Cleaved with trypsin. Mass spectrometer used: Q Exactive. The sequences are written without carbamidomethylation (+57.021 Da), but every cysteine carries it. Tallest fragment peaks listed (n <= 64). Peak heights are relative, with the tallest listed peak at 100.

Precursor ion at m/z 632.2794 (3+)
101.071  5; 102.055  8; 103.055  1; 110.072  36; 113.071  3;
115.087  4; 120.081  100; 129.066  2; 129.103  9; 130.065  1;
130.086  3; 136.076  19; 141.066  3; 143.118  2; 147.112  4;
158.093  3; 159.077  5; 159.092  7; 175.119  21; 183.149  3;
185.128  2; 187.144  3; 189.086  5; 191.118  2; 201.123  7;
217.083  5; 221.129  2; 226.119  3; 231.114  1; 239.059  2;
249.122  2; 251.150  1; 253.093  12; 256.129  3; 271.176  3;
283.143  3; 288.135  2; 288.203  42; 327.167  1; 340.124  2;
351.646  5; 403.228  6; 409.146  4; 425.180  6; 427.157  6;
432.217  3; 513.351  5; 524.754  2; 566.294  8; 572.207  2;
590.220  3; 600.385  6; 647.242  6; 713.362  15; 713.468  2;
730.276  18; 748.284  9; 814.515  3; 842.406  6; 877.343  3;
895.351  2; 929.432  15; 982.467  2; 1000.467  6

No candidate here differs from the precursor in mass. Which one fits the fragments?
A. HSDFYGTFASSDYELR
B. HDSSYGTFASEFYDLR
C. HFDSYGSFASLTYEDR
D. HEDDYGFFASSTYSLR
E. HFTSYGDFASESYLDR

Option B. Matched fragment ions of the b and y series: 3 for A, 15 for B, 1 for C, 2 for D and 4 for E.

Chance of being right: 99%
Marked peaks:
- 175.119: y(1)
- 288.203: y(2)
- 403.228: y(3)
- 566.294: y(4)
- 713.362: y(5)
- 842.406: y(6)
- 929.432: y(7)
- 1000.467: y(8)
- 253.093: b(2)
- 340.124: b(3)
- 427.157: b(4)
- 590.220: b(5)
- 647.242: b(6)
- 748.284: b(7)
- 895.351: b(8)
- 158.093: y(1)-NH3
- 271.176: y(2)-NH3
- 982.467: y(8)-H2O
- 409.146: b(4)-H2O
- 572.207: b(5)-H2O
- 730.276: b(7)-H2O
- 877.343: b(8)-H2O
- 141.066: internal GT-H2O
- 159.077: internal GT
- 189.086: internal SE-CO
- 217.083: internal SE
- 221.129: internal TF-CO
- 231.114: internal TF-H2O
- 249.122: internal TF
- 102.055: E immonium
- 110.072: H immonium
- 120.081: F immonium
- 136.076: Y immonium
Probable co-eluting peptide: TLHTTASNWLHLIPQTLSPLKR/4 at m/z 632.61, with y(4) 513.351, y(5) 600.385, y(6) 713.468, y(7) 814.515